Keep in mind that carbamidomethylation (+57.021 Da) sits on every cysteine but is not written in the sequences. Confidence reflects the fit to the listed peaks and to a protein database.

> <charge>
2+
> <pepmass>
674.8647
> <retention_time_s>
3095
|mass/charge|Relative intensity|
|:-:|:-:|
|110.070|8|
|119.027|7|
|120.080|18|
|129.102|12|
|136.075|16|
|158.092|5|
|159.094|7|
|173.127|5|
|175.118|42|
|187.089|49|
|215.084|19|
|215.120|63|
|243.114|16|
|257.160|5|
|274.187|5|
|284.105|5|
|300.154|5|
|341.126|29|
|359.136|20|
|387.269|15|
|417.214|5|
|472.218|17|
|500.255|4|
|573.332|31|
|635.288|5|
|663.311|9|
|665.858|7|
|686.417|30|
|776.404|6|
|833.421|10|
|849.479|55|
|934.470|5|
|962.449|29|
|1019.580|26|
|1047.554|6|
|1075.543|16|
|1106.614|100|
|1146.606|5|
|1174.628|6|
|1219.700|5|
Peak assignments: none
Candidates: unassigned
Neutral mass: 1347.715 Da

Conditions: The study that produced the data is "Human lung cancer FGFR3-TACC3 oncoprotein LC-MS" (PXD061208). Sample origin: Homo sapiens. Sample details: strain: A549; material: cell lysate immunoprecipitate; genotype: FGFR3 overexpression; extract: anti-FLAG immunoprecipitation. Protein digestion was performed with trypsin. Measured on Orbitrap Exploris 480 (HCD).